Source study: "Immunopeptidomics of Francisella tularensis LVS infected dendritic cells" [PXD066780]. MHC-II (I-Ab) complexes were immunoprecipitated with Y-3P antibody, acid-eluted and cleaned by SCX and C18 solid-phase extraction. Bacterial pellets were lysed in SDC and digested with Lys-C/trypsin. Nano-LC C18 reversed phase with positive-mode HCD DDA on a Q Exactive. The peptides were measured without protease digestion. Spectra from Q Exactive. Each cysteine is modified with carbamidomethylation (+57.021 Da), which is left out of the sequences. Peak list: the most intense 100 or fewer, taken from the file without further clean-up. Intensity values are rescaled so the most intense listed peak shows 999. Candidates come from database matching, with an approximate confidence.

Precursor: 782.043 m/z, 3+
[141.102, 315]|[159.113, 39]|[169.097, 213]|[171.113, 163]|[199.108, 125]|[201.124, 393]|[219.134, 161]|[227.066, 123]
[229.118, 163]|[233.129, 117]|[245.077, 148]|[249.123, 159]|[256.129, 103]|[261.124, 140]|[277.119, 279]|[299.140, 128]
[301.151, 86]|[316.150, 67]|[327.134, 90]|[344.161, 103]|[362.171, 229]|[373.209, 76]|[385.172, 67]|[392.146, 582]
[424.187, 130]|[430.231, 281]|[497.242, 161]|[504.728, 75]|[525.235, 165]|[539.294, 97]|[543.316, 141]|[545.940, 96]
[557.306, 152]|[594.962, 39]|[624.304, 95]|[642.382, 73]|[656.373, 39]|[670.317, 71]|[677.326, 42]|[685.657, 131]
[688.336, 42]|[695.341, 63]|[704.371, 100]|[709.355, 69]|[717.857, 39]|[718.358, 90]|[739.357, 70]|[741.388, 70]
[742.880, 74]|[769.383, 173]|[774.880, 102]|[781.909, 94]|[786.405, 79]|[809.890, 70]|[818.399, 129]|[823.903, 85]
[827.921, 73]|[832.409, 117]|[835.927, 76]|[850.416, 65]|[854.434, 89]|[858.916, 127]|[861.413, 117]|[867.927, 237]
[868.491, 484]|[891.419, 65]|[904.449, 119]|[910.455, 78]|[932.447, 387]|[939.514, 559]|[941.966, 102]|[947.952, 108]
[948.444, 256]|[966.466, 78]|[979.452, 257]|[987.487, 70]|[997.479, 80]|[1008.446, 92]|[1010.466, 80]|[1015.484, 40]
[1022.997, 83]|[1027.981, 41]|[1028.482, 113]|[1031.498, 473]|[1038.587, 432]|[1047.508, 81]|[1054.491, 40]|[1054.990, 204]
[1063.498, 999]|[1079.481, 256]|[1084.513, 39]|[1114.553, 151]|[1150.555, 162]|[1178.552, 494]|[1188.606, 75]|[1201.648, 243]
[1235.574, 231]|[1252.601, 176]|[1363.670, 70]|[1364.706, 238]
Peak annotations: 219.134 y2 +LS | 169.097 b2 +AP | 256.129 b3 +S | 385.172 b4 +E | 670.317 b6 +ER | 769.383 b7 +V | 932.447 b8 +Y | 1079.481 b9 +M[Oxidation] | 1178.552 b10 +V | 1235.574 b11 +G | 1363.670 b12 +K | 717.857 b13++ +A | 774.880 b14++ +N | 818.399 b15++ +S | 867.927 b16++ +V | 1063.498 b19++ +FED | 201.124 y2-H2O | 316.150 y3-H2O | 1015.484 b9-CH4SO | 1114.553 b10-CH4SO | 858.916 b16-H2O++ | 997.479 b18-NH3++ | 1054.491 b19-H2O++ | 1054.990 b19-NH3++ | 141.102 a2 | 741.388 a7 | 904.449 a8 | 1150.555 a10 | 301.151 NSV internal | 392.146 FED internal
First choice: APSEERVYM[Oxidation]VGKANSVFEDLS
Conf.: 0.99
Other candidates: -
PTMs: oxidation on M9
Formula: C101H158N26O36S
Monoisotopic mass: 2343.1053 Da
Backbone bonds with an ion: 15 of 20
Protein match: Renin receptor (Atp6ap2, Q9CYN9)
Protein positions: 129-149
Protein's organism: Mus musculus
Measured neutral mass: 2343.107 Da
Order taken from the database: A1-P2, E5-R6, F17-D19, L20-S21